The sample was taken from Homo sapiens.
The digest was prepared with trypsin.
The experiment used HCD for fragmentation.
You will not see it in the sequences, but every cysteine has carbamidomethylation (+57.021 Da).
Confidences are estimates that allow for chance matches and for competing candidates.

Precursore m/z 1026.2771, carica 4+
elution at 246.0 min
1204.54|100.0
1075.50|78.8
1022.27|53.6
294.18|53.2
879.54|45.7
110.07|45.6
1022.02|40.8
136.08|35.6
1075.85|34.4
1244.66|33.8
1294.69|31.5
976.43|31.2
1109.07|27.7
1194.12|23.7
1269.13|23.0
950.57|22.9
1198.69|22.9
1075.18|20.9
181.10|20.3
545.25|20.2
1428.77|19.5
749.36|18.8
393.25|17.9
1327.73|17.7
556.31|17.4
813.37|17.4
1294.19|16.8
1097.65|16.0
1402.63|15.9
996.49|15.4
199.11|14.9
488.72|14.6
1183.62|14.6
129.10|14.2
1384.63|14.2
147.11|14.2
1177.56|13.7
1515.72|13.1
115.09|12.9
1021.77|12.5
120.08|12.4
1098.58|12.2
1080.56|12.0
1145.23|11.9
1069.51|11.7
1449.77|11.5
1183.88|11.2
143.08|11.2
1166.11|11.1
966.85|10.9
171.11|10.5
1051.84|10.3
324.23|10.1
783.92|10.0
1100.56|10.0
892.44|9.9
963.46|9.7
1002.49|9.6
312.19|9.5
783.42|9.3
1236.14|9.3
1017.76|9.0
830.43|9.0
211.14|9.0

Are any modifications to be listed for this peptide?
Yes, it carries carbamylation on the N-terminus.

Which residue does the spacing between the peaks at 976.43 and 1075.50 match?
Taking the difference yields 99.07, in agreement with valine (V), residue mass 99.07.

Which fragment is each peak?
147.11 -> y1, 294.18 -> y2, 393.25 -> y3, 556.31 -> y4, 879.54 -> y7, 950.57 -> y8, 1097.65 -> y9, 1198.69 -> y10, 1327.73 -> y11, 1428.77 -> y12, 783.42 -> y13²⁺, 1080.56 -> y19²⁺, 1109.07 -> y20²⁺, 1194.12 -> y22²⁺, 1244.66 -> y23²⁺, 1294.19 -> y24²⁺, 1449.77 -> y27²⁺, 966.85 -> y27³⁺, 143.08 -> b1, 545.25 -> b4, 813.37 -> b7, 976.43 -> b8, 488.72 -> b8²⁺, 1075.50 -> b9, 1204.54 -> b10, 1402.63 -> b12, 1515.72 -> b13, 1269.13 -> b24²⁺, 1002.49 -> b28³⁺, 1075.18 -> b30³⁺, 1145.23 -> b32³⁺, 129.10 -> y1-H2O, 1100.56 -> y20-NH3²⁺, 1236.14 -> y23-NH3²⁺, 1384.63 -> b12-H2O, 749.36 -> b13-H2O²⁺, 115.09 -> a1, 1021.77 -> parent-H2O⁴⁺, 1022.02 -> parent-NH3⁴⁺, 171.11 -> internal GL, 181.10 -> internal PT-H2O, 199.11 -> internal PT, 211.14 -> internal PI, 312.19 -> internal PTI, 324.23 -> internal PIL, 110.07 -> imm(H), 120.08 -> imm(F), 136.08 -> imm(Y), 783.92 -> y13²⁺ M+1, 1022.27 -> parent-NH3⁴⁺ M+1, 1294.69 -> y24²⁺ M+1

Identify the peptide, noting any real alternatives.
1. [+43.0058]-VMDRPGNYVEPTIVTGLGHDASIAHTETFAPILYVFK: very strong

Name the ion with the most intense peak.
m/z 1204.54: b10, the first 10 residues (VMDRPGNYVE), charge 1+.

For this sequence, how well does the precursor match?
m/z (calc) = 1026.2740; error = +3.0 ppm.

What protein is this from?
Alpha-aminoadipic semialdehyde dehydrogenase (ALDH7A1, P49419), residues 401 to 437.

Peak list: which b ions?
b1, b4, b7, b8, b9, b10, b12, b13, b24, b28, b30 and b32.